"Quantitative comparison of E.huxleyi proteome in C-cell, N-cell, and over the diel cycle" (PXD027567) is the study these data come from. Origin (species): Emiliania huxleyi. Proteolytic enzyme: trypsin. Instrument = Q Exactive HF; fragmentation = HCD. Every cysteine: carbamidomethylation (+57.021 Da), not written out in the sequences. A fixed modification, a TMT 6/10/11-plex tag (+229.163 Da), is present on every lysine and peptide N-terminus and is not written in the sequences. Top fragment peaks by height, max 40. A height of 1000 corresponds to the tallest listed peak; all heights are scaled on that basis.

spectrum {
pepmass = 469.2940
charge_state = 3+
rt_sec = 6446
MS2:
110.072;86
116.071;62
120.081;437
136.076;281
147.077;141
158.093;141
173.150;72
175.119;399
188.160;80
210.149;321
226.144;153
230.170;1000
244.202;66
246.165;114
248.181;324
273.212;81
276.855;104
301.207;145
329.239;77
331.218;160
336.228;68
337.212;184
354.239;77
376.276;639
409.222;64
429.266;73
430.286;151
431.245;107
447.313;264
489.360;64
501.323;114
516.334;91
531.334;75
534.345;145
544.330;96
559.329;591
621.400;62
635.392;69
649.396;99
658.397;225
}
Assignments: intact tag = 230.17, y1 = 376.28, b3 = 559.33, y2 = 447.31, b4 = 658.40, b1 = 331.22, b2 = 430.29, y3 = 534.35, y3-H2O = 516.33, a3 = 531.33, y4 = 635.39
Candidate peptides:
- TVEVLTSAK [0.99]
Modifications: only the fixed ones
Chemical formula: C57[13C]8H114N12[15N]2O19
Theoretical neutral mass: 1404.8594 Da
Intensity explained: 45%
Backbone bonds with an ion: 8 of 8
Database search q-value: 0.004
Protein match: Ribosomal protein L19 (rpl19, Q4G3E5)
Protein's organism: Emiliania huxleyi